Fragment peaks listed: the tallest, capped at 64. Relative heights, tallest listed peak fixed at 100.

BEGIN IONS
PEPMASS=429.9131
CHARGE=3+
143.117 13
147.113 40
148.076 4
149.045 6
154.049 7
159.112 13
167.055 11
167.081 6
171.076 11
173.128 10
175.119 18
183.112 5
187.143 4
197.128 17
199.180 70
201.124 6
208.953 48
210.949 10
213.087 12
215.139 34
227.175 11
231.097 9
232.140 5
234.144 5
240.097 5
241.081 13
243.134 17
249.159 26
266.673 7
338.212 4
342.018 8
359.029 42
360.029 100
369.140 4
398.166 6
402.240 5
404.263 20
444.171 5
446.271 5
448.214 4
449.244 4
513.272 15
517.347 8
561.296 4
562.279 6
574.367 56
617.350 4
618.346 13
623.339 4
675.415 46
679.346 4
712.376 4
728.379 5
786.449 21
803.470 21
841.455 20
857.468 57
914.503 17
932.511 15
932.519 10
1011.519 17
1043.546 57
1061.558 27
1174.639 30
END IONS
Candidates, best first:
- LLEEQTGLTRK (99%)
Mods: none
Monoisotopic mass: 1286.7194 Da
Intensity explained: 40%
Bonds covered: 9 of 10
From protein: WW domain-containing protein (tcer-1, Q95PX7)
Position in protein: 614-624
Taxon: Caenorhabditis elegans
Precursor neutral mass: 1286.717 Da
Residues the ladder does not order: T9-R10
Assigned peaks: 147.113 y1; 199.180 a2; 227.175 b2; 338.212 y6²⁺; 402.240 y7²⁺; 404.263 y3; 517.347 y4; 574.367 y5; 675.415 y6; 786.449 y7-NH3; 803.470 y7; 914.503 y8-H2O; 932.519 y8; 1043.546 y9-H2O; 1061.558 y9; 1174.639 y10

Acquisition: The sample derives from Caenorhabditis elegans. RNA pulldown study to find proteins that read 5-methylcytosine (m5C) and its oxidised derivatives (hm5C, hm5Cm, f5C) in C. elegans. Biotinylated RNA baits carrying modified cytosines in single-strand, double-strand and loop contexts were incubated with whole-worm lysates from gravid adults, with beads-only and unmodified-C baits as controls, in biological triplicate. For digestion, trypsin was used. Measurements were performed with Q Exactive as the instrument. The peak lists were processed by MaxQuant, which moves fragments of known charge to their 1+ m/z.